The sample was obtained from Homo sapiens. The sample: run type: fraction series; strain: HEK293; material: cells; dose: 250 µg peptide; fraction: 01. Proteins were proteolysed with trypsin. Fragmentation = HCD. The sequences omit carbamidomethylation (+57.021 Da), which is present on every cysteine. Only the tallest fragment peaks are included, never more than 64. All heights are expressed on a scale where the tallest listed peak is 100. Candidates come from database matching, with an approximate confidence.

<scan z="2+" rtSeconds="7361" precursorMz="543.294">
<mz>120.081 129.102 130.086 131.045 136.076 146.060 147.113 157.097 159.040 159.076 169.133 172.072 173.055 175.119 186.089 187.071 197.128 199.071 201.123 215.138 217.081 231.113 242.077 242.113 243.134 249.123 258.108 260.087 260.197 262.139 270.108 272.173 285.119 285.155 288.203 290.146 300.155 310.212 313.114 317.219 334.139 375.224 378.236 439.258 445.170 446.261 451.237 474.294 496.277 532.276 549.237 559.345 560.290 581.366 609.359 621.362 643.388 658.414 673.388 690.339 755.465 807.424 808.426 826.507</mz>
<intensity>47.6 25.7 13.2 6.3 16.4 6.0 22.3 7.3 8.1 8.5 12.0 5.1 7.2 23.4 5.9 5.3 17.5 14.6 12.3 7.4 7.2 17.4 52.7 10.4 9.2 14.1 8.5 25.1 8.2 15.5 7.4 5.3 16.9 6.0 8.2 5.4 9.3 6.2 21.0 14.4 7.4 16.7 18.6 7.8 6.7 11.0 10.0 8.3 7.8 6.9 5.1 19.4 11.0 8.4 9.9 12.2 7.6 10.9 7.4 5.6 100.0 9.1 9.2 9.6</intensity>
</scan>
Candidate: [Carbamyl]-DTAPVLEGLK
Probability correct: 99%
Modified residues: carbamylation on the N-terminus
Matched intensity: 47%
Protein: Mitochondrial proton/calcium exchanger protein (LETM1, O95202)
Protein's organism: Homo sapiens
Residues whose order the peaks leave open: none
Matched peaks: {"y1-18": 129.102, "y1-17": 130.086, "a1": 131.045, "y1": 147.113, "b1": 159.040, "b2-18": 242.077, "b2": 260.087, "y2": 260.197, "internal-LEG": 300.155, "internal-PVL": 310.212, "b3-18": 313.114, "y3": 317.219, "y7(2+)": 378.236, "internal-PVLE": 439.258, "y4": 446.261, "internal-PVLEG": 496.277, "y5": 559.345, "internal-PVLEGL": 609.359, "y6": 658.414, "y7": 755.465, "y8": 826.507}